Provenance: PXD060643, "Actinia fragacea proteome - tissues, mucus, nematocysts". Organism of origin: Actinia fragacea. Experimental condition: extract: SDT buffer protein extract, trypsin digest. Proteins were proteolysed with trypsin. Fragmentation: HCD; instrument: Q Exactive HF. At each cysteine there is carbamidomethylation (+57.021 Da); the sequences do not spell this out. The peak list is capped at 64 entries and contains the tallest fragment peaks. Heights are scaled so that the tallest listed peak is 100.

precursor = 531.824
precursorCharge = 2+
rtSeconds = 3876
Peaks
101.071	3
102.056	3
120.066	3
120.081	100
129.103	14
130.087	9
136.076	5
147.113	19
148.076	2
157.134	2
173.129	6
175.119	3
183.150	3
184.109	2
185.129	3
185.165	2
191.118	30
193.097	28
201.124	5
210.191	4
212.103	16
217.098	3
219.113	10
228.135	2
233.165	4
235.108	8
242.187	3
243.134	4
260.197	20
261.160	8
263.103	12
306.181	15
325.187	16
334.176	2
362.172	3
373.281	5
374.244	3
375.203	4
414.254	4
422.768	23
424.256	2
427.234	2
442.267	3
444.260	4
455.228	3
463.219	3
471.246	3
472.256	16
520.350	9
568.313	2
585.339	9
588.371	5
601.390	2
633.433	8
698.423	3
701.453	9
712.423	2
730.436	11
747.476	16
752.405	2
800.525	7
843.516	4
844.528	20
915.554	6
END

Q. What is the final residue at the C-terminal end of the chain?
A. K = lysine.

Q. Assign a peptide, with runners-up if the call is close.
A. FAPNIFILK
Certainty: high

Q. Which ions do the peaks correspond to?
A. y1 147.113 | y2 260.197 | y3 373.281 | y4 520.350 | y5 633.433 | y6 747.476 | y6 2+ 374.244 | y7 844.528 | y7 2+ 422.768 | b2 219.113 | y1-H2O 129.103 | y1-NH3 130.087 | y2-H2O 242.187 | y7-NH3 2+ 414.254 | a2 191.118 | internal PN-CO 184.109 | internal PN 212.103 | internal NI 228.135 | internal IF-CO 233.165 | internal IF 261.160 | internal PNI 325.187 | internal NIF 375.203 | internal PNIF 472.256 | internal PNIFI 585.339 | internal PNIFIL 698.423 | immonium F 120.081

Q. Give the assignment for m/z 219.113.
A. The peak at m/z 219.113 comes from b2, that is, the first 2 residues (FA), charge 1+.